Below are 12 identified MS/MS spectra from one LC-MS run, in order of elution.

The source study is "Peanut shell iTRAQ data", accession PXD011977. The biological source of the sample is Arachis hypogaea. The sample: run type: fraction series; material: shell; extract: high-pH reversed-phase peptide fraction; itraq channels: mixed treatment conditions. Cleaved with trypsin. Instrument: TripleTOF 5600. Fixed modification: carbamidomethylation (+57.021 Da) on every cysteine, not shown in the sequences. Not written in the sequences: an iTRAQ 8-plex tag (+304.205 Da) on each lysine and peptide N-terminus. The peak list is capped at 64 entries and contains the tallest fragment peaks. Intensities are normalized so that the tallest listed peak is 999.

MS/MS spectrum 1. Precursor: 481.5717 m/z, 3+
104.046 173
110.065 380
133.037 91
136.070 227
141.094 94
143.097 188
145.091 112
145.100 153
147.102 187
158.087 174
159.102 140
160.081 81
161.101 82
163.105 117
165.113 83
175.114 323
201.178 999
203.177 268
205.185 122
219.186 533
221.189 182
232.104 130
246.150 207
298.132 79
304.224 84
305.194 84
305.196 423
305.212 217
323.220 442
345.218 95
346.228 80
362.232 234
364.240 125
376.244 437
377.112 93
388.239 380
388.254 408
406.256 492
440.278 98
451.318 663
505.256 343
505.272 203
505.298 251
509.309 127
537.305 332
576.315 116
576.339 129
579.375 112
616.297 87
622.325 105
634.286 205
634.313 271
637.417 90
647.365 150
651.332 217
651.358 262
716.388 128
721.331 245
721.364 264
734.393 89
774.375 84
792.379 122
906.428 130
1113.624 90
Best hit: TMNASECVAR
Estimated probability: 0.99
Explained peaks:
305.212,intact tag
345.218,y3
406.256,b1
505.256,y4
509.309,a2
537.305,b2
616.297,y5-H2O
634.286,y5
634.313,b3-NH3
651.332,b3
721.331,y6
792.379,y7

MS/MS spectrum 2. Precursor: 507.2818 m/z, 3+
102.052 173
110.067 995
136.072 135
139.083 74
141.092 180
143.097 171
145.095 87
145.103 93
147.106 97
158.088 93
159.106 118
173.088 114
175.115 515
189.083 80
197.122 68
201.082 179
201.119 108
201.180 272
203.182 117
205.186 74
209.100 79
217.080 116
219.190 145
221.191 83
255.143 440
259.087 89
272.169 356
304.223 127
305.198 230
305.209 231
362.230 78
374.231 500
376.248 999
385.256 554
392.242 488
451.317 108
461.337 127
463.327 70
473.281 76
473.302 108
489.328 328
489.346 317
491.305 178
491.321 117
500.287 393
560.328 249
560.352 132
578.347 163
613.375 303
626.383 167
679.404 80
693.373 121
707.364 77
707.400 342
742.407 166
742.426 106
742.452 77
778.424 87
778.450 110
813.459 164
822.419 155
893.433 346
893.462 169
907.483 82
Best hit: SVSEAELDLPR
Estimated probability: 0.99
Explained peaks:
255.143,y2-NH3
272.169,y2
385.256,y3
392.242,b1
463.327,a2
473.302,b2-H2O
491.321,b2
500.287,y4
560.328,b3-H2O
578.347,b3
613.375,y5
707.400,b4
742.407,y6
778.424,b5
813.459,y7
907.483,b6

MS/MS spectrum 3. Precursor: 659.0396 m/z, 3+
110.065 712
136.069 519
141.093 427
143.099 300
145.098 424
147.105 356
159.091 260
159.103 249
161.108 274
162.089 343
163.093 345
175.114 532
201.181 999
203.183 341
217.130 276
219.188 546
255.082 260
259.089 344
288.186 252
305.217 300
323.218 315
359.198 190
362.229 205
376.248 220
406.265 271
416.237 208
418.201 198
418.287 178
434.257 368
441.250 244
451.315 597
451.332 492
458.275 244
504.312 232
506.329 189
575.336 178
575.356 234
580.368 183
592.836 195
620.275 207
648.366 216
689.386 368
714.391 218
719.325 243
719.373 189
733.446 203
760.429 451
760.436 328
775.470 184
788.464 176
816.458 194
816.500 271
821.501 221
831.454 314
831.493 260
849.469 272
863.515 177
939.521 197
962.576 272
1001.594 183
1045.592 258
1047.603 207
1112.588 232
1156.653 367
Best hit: GAAANAAVASATSAVPSRV
Estimated probability: 0.90
Explained peaks:
362.229,b1
441.250,y4-NH3
458.275,y4
504.312,b3
575.336,b4
689.386,b5
760.429,b6
816.458,y8
831.454,b7

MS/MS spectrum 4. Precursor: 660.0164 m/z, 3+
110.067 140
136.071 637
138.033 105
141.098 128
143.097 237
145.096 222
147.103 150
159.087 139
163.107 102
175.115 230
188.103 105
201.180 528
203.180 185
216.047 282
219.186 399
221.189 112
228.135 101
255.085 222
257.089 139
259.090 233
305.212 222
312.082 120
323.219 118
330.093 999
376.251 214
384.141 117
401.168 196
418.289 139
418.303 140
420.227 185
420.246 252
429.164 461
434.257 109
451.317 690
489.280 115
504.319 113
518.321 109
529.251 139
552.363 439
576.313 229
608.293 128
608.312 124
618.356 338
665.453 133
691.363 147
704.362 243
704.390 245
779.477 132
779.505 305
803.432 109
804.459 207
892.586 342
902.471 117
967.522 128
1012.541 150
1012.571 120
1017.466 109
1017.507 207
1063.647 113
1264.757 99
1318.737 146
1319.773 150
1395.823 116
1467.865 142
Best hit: LFGSSSEYVQSNISR
Estimated probability: 0.90
Explained peaks:
305.212,intact tag
418.303,b1
489.280,y4
576.313,y5
704.362,y6
803.432,y7
1012.541,b7

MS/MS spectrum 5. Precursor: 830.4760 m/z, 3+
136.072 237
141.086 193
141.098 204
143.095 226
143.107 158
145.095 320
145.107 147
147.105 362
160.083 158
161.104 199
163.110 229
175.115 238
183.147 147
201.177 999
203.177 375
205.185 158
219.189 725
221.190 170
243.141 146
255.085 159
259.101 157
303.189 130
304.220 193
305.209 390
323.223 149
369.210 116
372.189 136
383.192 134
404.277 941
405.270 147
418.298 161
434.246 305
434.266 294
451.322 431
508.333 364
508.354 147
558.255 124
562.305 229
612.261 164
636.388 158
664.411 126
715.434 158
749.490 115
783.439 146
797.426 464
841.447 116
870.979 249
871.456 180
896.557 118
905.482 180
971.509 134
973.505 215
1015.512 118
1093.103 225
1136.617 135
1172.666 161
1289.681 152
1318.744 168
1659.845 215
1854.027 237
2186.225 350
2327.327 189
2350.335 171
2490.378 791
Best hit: EQFGRPIGEFQFIQGK
Estimated probability: 0.90
Explained peaks:
434.266,b1
451.322,y1
508.333,y2
562.305,b2
636.388,y3
749.490,y4
797.426,b11²⁺
896.557,y5
905.482,b5-NH3
1172.666,b8-NH3
1854.027,b13

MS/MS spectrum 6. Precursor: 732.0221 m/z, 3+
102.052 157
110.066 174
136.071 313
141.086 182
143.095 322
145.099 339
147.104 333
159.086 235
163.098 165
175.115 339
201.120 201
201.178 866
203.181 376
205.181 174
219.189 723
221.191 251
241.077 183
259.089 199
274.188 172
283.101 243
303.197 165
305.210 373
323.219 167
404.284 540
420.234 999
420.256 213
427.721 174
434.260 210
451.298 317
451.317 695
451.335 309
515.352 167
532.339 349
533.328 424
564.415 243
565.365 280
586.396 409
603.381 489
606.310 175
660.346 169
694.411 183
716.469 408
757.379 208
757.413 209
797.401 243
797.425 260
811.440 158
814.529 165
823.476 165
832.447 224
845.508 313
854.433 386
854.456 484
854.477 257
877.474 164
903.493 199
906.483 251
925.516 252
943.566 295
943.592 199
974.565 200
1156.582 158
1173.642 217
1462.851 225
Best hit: DIYDENEDVSYSWVR
Estimated probability: 0.90
Explained peaks:
274.188,y2
305.210,intact tag
420.234,b1
533.328,b2
797.401,y6

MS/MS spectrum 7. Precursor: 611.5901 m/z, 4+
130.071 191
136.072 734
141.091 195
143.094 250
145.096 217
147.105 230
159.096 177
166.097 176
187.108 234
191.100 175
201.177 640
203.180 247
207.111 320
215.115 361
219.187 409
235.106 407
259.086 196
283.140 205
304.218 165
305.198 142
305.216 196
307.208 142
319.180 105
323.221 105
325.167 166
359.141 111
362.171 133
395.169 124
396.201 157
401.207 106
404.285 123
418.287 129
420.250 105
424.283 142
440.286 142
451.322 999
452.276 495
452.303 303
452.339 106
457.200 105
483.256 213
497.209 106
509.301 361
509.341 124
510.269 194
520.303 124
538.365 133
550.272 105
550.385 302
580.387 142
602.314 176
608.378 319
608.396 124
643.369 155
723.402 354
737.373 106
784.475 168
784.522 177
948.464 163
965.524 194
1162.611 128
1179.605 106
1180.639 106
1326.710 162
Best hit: FGVDNQVDFYAVSFVK
Estimated probability: 0.99
Explained peaks:
305.216,intact tag
362.171,VDF internal
424.283,a1
451.322,y1
452.276,b1
509.301,b2
550.385,y2
580.387,a3
608.378,b3
723.402,b4
784.475,y4
948.464,b6-NH3
1179.605,b8

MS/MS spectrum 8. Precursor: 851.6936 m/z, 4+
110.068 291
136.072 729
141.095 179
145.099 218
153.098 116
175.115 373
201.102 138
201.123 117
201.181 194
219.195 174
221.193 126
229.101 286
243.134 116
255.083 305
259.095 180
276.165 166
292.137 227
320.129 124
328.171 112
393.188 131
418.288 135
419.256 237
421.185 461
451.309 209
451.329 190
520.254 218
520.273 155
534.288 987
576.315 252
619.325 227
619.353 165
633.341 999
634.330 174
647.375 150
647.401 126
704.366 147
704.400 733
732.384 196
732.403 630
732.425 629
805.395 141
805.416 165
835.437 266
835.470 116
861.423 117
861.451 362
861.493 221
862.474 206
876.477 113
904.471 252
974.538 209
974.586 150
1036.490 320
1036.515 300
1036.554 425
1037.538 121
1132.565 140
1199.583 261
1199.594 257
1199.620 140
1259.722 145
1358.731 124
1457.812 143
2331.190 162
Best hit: NDLGMSNYPMVPGHEVVGEVLEVGSNVTR
Estimated probability: 0.99
Explained peaks:
276.165,y2
328.171,PMV internal
419.256,b1
421.185,PGHE internal
520.254,PGHEV internal
534.288,b2
576.315,y5
619.325,PGHEVV internal
633.341,y6
647.375,b3
704.400,b4
732.403,y7
835.437,b5
861.451,y8
862.474,y16²⁺
904.471,b6-H2O
974.538,y9
1036.515,b7
1199.583,b8
1358.731,y13
1457.812,y14

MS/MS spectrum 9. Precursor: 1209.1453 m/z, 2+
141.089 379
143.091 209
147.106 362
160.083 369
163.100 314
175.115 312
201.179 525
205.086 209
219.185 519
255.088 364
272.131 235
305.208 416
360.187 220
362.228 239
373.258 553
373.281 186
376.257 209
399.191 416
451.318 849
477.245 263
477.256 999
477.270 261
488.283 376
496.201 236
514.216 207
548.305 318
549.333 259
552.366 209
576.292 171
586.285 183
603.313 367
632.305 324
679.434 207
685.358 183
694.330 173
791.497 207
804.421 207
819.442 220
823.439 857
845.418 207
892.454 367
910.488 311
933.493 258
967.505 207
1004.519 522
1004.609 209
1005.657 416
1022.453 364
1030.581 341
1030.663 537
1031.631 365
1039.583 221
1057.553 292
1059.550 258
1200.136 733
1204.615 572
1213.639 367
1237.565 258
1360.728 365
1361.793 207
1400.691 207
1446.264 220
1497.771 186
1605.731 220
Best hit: GDAFQSFGVSLLSSNDDVVR
Estimated probability: 0.99
Explained peaks:
362.228,b1
373.258,y3
477.256,b2
488.283,y4
548.305,b3
586.285,y5-NH3
603.313,y5
823.439,b5
892.454,b6-H2O
1004.519,y9
1057.553,b7
1200.136,prec-H2O²⁺
1204.615,y11
1213.639,b9
1360.728,y13

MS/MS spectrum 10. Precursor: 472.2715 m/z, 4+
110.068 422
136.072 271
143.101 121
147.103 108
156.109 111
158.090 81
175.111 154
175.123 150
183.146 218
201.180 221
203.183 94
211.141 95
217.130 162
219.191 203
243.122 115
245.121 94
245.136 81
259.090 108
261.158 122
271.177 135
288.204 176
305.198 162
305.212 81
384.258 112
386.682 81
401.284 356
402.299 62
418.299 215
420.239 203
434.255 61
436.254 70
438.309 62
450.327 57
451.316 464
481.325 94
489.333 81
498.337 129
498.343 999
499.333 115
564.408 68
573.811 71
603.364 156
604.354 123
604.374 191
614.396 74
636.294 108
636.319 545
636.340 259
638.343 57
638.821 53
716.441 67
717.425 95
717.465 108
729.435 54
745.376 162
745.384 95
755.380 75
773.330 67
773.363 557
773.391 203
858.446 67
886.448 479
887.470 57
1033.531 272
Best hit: DTDHLFLELPLLR
Estimated probability: 0.99
Explained peaks:
158.090,y1-NH3
271.177,y2-NH3
288.204,y2
305.212,intact tag
384.258,y3-NH3
401.284,y3
420.239,b1
498.337,y4
573.811,b7²⁺
636.319,b3
745.376,a4
773.363,b4
886.448,b5
1033.531,b6

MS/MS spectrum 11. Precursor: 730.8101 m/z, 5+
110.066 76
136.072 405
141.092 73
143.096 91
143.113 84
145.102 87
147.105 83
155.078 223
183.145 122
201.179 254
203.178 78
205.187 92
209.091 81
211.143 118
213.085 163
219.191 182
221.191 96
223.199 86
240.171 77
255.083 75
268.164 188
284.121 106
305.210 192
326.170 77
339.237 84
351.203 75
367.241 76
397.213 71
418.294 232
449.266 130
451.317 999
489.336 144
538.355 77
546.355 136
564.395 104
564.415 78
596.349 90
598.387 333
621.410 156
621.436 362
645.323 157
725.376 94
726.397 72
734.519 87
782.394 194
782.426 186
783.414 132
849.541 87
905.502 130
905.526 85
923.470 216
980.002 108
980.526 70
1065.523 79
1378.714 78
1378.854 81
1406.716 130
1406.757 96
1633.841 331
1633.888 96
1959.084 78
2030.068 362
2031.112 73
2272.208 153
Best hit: LAGPFDYGSGHVQPDLAIEPGLVYDIGLK
Estimated probability: 0.90
Explained peaks:
268.164,PGL internal
326.170,PDL internal
397.213,PDLA internal
418.294,b1
451.317,y1
489.336,b2
546.355,b3
564.395,y2
645.323,PGLVYD internal
734.519,y4
849.541,y5
905.502,b6
923.470,b15²⁺
980.002,b16²⁺
1378.714,a11
1406.716,b11
1633.841,b13
2030.068,b17

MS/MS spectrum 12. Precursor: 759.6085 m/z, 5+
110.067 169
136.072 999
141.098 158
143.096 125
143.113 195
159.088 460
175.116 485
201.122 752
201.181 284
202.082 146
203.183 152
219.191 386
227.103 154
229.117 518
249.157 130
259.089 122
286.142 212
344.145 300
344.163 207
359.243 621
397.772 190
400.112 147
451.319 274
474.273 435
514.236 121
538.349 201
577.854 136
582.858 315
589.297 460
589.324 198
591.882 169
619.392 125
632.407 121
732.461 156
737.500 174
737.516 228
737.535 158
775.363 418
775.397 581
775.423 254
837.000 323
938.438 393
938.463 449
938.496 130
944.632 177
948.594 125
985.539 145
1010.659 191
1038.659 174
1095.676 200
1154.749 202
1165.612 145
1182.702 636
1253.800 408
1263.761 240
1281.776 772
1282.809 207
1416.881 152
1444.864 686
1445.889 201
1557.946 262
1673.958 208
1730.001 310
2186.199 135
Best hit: KGPFGSVYLDGIDLDIEGGSNLYWDDLAR
Estimated probability: 0.99
Explained peaks:
175.116,y1
202.082,GGS internal
286.142,y5-H2O²⁺
344.145,DLD internal
359.243,y3
397.772,b2²⁺
474.273,y4
582.858,b6-H2O²⁺
589.297,y5
737.516,b1
775.363,y6
938.438,y7
1010.659,a4
1038.659,b4
1095.676,b5
1182.702,b6
1263.761,b7-H2O
1281.776,b7
1444.864,b8
1557.946,b9
1730.001,b11
2186.199,b15